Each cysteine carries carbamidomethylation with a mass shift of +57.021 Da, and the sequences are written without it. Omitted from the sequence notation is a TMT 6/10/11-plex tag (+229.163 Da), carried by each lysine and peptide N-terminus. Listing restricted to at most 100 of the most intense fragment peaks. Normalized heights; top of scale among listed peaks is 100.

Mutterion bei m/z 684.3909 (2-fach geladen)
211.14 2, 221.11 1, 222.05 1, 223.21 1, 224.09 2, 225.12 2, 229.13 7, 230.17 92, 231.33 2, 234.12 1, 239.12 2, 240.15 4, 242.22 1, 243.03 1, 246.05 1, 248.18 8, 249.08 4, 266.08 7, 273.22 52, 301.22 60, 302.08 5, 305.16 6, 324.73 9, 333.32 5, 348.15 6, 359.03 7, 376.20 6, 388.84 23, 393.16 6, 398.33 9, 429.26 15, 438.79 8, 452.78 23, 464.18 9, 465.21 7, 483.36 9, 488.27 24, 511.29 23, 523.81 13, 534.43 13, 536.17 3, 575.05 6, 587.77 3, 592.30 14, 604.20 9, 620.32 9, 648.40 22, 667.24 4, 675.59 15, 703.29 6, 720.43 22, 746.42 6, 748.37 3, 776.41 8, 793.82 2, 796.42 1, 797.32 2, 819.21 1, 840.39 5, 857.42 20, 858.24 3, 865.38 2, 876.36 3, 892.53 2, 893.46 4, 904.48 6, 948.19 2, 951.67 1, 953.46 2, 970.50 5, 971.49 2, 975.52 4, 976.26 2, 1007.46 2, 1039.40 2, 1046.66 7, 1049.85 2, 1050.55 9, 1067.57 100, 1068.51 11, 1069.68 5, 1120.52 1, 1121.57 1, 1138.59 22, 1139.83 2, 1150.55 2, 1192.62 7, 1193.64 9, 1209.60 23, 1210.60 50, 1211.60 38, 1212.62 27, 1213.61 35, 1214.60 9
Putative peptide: APLHQQAAFR (99%)
Mass error: -0.0 ppm
Matched intensity: 55%
Backbone bonds with an ion: 9 of 9
Observed mass: 1366.767 Da
Ions assigned:
- 393.16: y3+
- 464.18: y4+
- 592.30: y5+
- 720.43: y6+
- 857.42: y7+
- 429.26: y7++
- 970.50: y8+
- 1067.57: y9+
- 534.43: y9++
- 301.22: b1+
- 398.33: b2+
- 511.29: b3+
- 648.40: b4+
- 776.41: b5+
- 388.84: b5++
- 904.48: b6+
- 452.78: b6++
- 975.52: b7+
- 488.27: b7++
- 1046.66: b8+
- 523.81: b8++
- 1193.64: b9+
- 305.16: y2-NH3+
- 376.20: y3-NH3+
- 703.29: y6-NH3+
- 840.39: y7-NH3+
- 953.46: y8-NH3+
- 1050.55: y9-NH3+
- 273.22: a1+
- 483.36: a3+
- 620.32: a4+
- 675.59: parent-H2O++
- 858.24: y7+ iso1
- 971.49: y8+ iso1
- 1068.51: y9+ iso1

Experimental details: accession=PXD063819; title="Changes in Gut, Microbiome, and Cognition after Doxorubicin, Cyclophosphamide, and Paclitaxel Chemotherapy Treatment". Source species: Mus musculus. Mice were treated with chemotherapy (doxorubicin, cyclophosphamide and paclitaxel) to relate intestinal inflammation, gut microbiome changes and cognitive changes. Proteins were quantified in one TMT multiplex combining treated and control samples, split into basic-pH super-fractions. Enzyme used for proteolysis: trypsin. Instrument used: Orbitrap Eclipse. MS2 resolution: low (0.5 m/z tolerance).